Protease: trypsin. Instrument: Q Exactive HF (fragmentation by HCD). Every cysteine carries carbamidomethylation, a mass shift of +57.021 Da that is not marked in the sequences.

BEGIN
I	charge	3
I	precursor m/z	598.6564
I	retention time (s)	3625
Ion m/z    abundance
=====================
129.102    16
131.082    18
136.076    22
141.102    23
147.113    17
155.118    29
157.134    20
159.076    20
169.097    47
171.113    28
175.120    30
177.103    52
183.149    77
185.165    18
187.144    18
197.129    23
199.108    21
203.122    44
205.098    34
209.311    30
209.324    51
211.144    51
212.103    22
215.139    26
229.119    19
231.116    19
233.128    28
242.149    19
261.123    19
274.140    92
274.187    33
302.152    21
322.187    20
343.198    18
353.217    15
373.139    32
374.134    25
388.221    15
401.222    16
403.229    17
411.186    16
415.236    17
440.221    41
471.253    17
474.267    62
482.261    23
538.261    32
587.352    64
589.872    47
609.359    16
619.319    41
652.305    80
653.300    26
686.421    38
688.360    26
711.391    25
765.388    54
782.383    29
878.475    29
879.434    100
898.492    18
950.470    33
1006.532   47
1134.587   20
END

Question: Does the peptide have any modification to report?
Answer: No, nothing to report.

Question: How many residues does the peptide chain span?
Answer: Number of residues: 17.

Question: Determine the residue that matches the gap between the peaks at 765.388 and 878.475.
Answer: The gap equals 113.087 and corresponds to leucine or isoleucine (L/I), which has a residue mass of 113.084.

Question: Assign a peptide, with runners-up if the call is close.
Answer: GFIGTALQGALINSEFR
Match probability: 99%

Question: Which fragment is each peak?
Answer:
175.12,y1
177.10,a2
205.10,b2
242.15,int(GAL)
261.12,y4-NH3^2
322.19,y2
343.20,int(IGTA)
538.26,y4
652.31,y5
765.39,y6
878.48,y7
1006.53,y9
1134.59,y10
Probable second peptide in the scan: LPFFGGATANEVLAEVR (3+), giving b2 211.14, y2 274.19, y3 403.23, y4 474.27, y5 587.35, b6 619.32, y6 686.42